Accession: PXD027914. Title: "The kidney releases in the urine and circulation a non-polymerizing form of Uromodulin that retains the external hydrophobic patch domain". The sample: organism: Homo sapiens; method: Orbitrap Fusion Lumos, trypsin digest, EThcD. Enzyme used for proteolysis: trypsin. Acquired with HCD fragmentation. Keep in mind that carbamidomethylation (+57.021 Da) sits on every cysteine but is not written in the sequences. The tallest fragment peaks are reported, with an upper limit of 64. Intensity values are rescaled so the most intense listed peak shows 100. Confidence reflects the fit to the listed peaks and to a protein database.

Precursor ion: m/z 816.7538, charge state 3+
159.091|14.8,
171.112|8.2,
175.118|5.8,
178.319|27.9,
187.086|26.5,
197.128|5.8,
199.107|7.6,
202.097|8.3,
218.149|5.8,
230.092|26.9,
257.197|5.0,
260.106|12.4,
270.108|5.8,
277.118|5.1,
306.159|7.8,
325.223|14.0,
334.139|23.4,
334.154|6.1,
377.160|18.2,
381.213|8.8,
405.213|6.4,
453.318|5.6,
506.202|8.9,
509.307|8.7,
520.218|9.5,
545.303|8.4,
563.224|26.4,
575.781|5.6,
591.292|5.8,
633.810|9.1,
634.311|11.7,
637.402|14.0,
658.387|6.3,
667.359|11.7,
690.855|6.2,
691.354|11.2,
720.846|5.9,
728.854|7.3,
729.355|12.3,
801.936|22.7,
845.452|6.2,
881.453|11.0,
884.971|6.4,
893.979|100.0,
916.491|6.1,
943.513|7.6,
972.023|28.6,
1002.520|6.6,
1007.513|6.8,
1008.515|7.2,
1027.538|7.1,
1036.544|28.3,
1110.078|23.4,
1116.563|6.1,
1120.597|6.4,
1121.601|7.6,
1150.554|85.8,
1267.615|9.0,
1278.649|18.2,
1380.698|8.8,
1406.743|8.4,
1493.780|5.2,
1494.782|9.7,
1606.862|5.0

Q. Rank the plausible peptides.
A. (carb)-WFEGVPSPVKKPGDVDMTIFR
Certainty: strong, 85%
Lower-ranked matches: something unlisted - very weak, 15%

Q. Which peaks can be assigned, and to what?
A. 175.118 y1, 667.359 y5, 881.453 y7, 1150.554 y10, 575.781 y10²⁺, 1278.649 y11, 1406.743 y12, 801.936 y14²⁺, 845.452 y15²⁺, 893.979 y16²⁺, 943.513 y17²⁺, 972.023 y18²⁺, 1036.544 y19²⁺, 1110.078 y20²⁺, 230.092 b1, 377.160 b2, 506.202 b3, 563.224 b4, 884.971 y16-H2O²⁺, 1027.538 y19-H2O²⁺, 202.097 a1, 197.128 internal-VP, 257.197 internal-KK, 270.108 internal-PGD, 277.118 internal-FE, 325.223 internal-PVK, 334.139 internal-FEG, 381.213 internal-VPSP, 453.318 internal-PVKK, 509.307 internal-PSPVK, 637.402 internal-PSPVKK, 159.091 imm. W